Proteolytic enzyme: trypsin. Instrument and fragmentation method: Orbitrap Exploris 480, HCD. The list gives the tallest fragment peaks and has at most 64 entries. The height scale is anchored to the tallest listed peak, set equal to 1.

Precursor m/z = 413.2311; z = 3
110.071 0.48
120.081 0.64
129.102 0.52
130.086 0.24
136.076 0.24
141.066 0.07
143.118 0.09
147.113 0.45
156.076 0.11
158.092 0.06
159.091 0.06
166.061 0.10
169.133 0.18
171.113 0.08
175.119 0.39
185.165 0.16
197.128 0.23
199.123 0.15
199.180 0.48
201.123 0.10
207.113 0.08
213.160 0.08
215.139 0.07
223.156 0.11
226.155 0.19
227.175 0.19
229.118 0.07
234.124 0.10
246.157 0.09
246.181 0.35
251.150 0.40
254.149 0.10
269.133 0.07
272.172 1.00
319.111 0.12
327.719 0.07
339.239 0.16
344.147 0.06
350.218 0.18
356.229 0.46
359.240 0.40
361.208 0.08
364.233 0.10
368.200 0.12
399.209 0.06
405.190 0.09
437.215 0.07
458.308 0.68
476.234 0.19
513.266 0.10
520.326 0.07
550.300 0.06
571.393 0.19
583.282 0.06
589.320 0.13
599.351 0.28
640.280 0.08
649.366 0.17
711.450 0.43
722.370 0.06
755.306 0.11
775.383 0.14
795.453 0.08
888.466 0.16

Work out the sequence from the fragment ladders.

With m/z 413.2311 and charge 3+, the precursor has a neutral mass of 1236.671 Da.

y ions in order from the C-terminus, measured from water plus a proton (19.018):
y1 147.113: +128.095 = K
y2 246.181: +99.068 = V
y3 361.208: +115.027 = D
y4 476.234: +115.026 = D
y5 589.320: +113.086 = L/I
y(n) 775.383: +186.063 = a gap that could be W, or A + D, or E + G
y(n) 888.466: +113.083 = L/I
Difference between MH+ and the last y ion: 349.21 = a gap (residues unknown)

The b series goes from the N-terminus, and its starting value is a proton (1.007):
b2 213.160: +212.153 = a gap that could be L/I + V
b3 350.218: +137.058 = H
b5 520.326: +170.108 = a gap that could be A + V, or G + L/I
b6 649.366: +129.040 = E

Given the precursor mass, the b ion at 520.326 and the y ion at 775.383 break bonds that are 57.02 apart: G

What the steps support is (212.153 Da)HLGELDDVK; they leave the rest open. Leu and Ile weigh the same, so both are written L.

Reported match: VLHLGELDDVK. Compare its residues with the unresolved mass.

212.153: VL, 212.152 by calculation
Total: 1236.671 Da calculated, 1236.671 Da from the precursor.

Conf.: almost certain
Fragment annotation:
129.102: y1-H2O
110.071: imm(H)
147.113: y1
246.181: y2
130.086: y1-NH3
476.234: y4
350.218: b3
649.366: b6
185.165: a2
888.466: y8
775.383: y7
589.320: y5
364.233: internal LHL
513.266: y9++
361.208: y3
213.160: b2
437.215: internal HLGE
520.326: b5
344.147: internal LDD